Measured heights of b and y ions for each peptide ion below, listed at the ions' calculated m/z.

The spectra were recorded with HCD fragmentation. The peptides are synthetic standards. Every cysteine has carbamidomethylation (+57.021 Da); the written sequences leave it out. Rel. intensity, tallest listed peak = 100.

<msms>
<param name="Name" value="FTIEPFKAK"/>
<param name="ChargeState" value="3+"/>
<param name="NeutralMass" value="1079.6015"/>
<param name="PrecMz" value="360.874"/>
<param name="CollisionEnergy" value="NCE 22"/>
<mz>147.113 218.150 249.123 295.687 346.245 360.208 362.207 416.750 467.274 491.250 493.313 588.303 590.366 719.409 832.493</mz>
<intensity>8 4 16 26 6 5 1 26 60 2 6 1 100 39 1</intensity>
<assignment>"y1" "y2" "b2" "y5^2+" "y3" "y6^2+" "b3" "y7^2+" "y8^2+" "b4" "y4" "b5" "y5" "y6" "y7"</assignment>
</msms>

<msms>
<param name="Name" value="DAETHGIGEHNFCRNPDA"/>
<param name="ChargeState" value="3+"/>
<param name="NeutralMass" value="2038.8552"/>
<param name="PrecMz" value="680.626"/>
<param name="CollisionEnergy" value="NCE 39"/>
<mz>187.071 205.082 302.135 306.125 316.114 416.178 417.162 497.214 524.228 554.221 565.743 572.279 581.250 611.242 658.775 724.326 732.309 743.828 781.348 812.358 812.850 879.378 910.390 993.421 1130.480 1316.544</mz>
<intensity>100 5 45 11 33 6 8 5 9 13 8 18 7 38 8 18 45 12 15 11 11 55 25 60 15 9</intensity>
<assignment>"b2" "y2" "y3" "b6^2+" "b3" "y4" "b4" "y8^2+" "b10^2+" "b5" "y9^2+" "y5" "b11^2+" "b6" "y11^2+" "b7" "y6" "y13^2+" "b8" "y14^2+" "b14^2+" "y7" "b9" "y8" "y9" "y11"</assignment>
</msms>

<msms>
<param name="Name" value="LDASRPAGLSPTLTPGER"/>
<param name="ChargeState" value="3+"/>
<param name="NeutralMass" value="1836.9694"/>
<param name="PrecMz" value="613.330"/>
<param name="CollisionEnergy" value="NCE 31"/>
<mz>175.119 181.095 229.118 229.622 435.738 458.236 479.254 484.762 533.288 543.289 559.283 583.812 672.367 768.400 769.918 773.415 805.436 862.950 870.468 881.484 957.500 968.516 1166.616</mz>
<intensity>29 9 33 13 100 78 16 15 12 8 65 6 51 27 9 46 44 35 77 45 12 81 10</intensity>
<assignment>"y1" "y3^2+" "b2" "y4^2+" "y8^2+" "y4" "y9^2+" "b10^2+" "b11^2+" "b5" "y5" "b12^2+" "y6" "b8" "y15^2+" "y7" "y16^2+" "y17^2+" "y8" "b9" "y9" "b10" "b12"</assignment>
</msms>

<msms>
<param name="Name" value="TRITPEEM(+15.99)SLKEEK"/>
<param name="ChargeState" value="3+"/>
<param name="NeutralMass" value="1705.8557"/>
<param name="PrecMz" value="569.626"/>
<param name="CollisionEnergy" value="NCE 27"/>
<mz>147.113 276.155 285.174 323.692 349.695 367.208 371.240 405.198 414.217 440.726 472.288 487.734 505.247 531.250 533.293 587.792 618.295 646.377 651.840 668.819 698.383 716.361 725.361 733.409 780.882 827.426 880.444 974.461 1009.487 1061.493 1138.530 1174.577</mz>
<intensity>21 50 5 1 4 6 3 8 13 28 37 11 30 8 14 1 16 9 4 2 37 100 5 28 38 25 10 4 5 3 1 9</intensity>
<assignment>"y1" "y2" "b5^2+" "y5^2+" "b6^2+" "y6^2+" "b3" "y3" "b7^2+" "y7^2+" "b4" "b8^2+" "y8^2+" "b9^2+" "y4" "b10^2+" "y10^2+" "y5" "b11^2+" "y11^2+" "b6" "b12^2+" "y12^2+" "y6" "b13^2+" "b7" "y7" "b8" "y8" "b9" "y9" "b10"</assignment>
</msms>

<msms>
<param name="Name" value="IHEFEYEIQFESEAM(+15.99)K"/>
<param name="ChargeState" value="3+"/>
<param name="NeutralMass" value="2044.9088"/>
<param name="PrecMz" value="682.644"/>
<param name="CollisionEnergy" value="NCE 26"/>
<mz>147.113 251.150 294.148 365.185 380.193 410.187 429.189 474.709 493.218 494.228 527.261 531.251 549.760 581.260 595.280 656.304 668.814 710.303 819.367 857.371 948.410 950.409 985.430 1061.494 1098.514 1189.552 1336.621</mz>
<intensity>4 4 5 8 5 3 6 11 6 6 4 4 4 30 3 17 4 31 20 69 100 7 26 25 5 12 1</intensity>
<assignment>"y1" "b2" "y2" "y3" "b3" "b6^2+" "y7^2+" "b7^2+" "y8^2+" "y4" "b4" "b8^2+" "y9^2+" "y5" "b9^2+" "b5" "b10^2+" "y6" "b6" "y7" "b7" "b15^2+" "y8" "b8" "y9" "b9" "b10"</assignment>
</msms>

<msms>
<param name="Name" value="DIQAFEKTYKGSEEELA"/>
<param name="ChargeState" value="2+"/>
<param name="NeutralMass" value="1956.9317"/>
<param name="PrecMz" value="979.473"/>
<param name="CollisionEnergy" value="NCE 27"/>
<mz>203.139 229.118 332.182 357.177 428.214 575.282 684.843 704.325 734.320 749.365 765.870 801.388 813.886 862.415 865.418 878.407 921.960 933.468 934.949 1025.479 1096.531 1126.526 1224.626 1254.621 1368.679 1383.664</mz>
<intensity>11 27 4 79 77 27 3 25 8 9 6 13 21 25 30 92 23 19 100 14 20 18 16 17 4 14</intensity>
<assignment>"y2" "b2" "y3" "b3" "b4" "b5" "b12^2+" "b6" "y7" "b13^2+" "y13^2+" "y14^2+" "b14^2+" "y8" "y15^2+" "b15^2+" "y16^2+" "b8" "b16^2+" "y9" "b9" "y10" "b10" "y11" "b12" "y12"</assignment>
</msms>

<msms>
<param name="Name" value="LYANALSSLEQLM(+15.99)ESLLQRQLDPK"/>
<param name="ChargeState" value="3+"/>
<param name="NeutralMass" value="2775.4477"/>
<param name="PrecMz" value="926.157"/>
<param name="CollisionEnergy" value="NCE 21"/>
<mz>244.166 277.155 348.192 462.235 533.272 646.356 733.388 737.390 793.932 820.420 857.961 922.483 933.504 979.025 1022.541 1066.057 1122.599 1158.117 1215.139 1250.657 1267.152</mz>
<intensity>57 42 17 15 28 23 6 4 3 4 7 25 4 15 39 100 74 23 31 52 20</intensity>
<assignment>"y2" "b2" "b3" "b4" "b5" "b6" "b7" "y12^2+" "y13^2+" "b8" "y14^2+" "y15^2+" "b9" "y16^2+" "y17^2+" "y18^2+" "y19^2+" "y20^2+" "y21^2+" "y22^2+" "b22^2+"</assignment>
</msms>

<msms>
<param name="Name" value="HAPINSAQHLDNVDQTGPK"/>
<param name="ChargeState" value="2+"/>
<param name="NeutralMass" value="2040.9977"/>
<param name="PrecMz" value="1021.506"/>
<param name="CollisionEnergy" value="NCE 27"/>
<mz>209.103 301.187 402.235 530.293 645.320 858.432 871.416 917.458 952.977 973.458 1086.543 1184.581 1223.601 1351.660 1833.909</mz>
<intensity>12 9 7 13 6 11 6 100 16 9 5 9 10 5 7</intensity>
<assignment>"b2" "y3" "y4" "y5" "y6" "y8" "b16^2+" "y17^2+" "y18^2+" "y9" "y10" "b11" "y11" "y12" "y17"</assignment>
</msms>

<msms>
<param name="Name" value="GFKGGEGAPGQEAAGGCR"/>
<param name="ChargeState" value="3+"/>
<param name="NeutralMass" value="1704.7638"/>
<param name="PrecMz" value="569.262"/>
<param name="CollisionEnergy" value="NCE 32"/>
<mz>175.119 260.618 392.171 449.193 501.725 520.230 558.259 591.267 633.299 686.318 704.336 720.309 858.410 905.389 986.469 1002.442</mz>
<intensity>22 10 13 90 76 100 20 91 11 19 94 63 12 19 9 13</intensity>
<assignment>"y1" "y5^2+" "y3" "y4" "y10^2+" "y5" "b12^2+" "y6" "b7" "b16^2+" "b8" "y7" "b10" "y9" "b11" "y10"</assignment>
</msms>

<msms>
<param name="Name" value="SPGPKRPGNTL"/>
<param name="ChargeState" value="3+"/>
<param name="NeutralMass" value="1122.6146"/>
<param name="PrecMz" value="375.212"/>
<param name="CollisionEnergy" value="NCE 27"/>
<mz>132.102 185.092 233.150 242.114 312.185 389.222 441.761 446.243 470.272 496.767 501.267 518.799 623.362 891.480</mz>
<intensity>25 12 5 5 2 2 2 61 14 100 2 11 1 2</intensity>
<assignment>"y1" "b2" "y2" "b3" "b6^2+" "b8^2+" "y8^2+" "b9^2+" "y9^2+" "b10^2+" "y5" "y10^2+" "b6" "b9"</assignment>
</msms>

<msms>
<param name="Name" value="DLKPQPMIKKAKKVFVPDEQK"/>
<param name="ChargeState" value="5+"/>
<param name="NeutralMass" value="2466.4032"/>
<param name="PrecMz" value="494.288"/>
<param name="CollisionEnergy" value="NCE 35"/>
<mz>138.089 147.113 275.171 291.666 308.650 340.192 357.213 404.214 430.247 454.266 460.279 519.241 553.338 582.325 585.023 597.018 616.294 618.046 629.369 644.867 704.406 715.362 862.430 943.550 961.499</mz>
<intensity>2 40 19 4 86 5 6 16 2 5 3 35 2 19 6 2 100 6 8 2 2 4 4 2 2</intensity>
<assignment>"y2^2+" "y1" "y2" "b5^2+" "y5^2+" "b6^2+" "b3" "y3" "y11^3+" "b4" "b12^3+" "y4" "y14^3+" "b5" "b15^3+" "y15^3+" "y5" "b16^3+" "y16^3+" "y11^2+" "y18^3+" "y6" "y7" "y16^2+" "y8"</assignment>
</msms>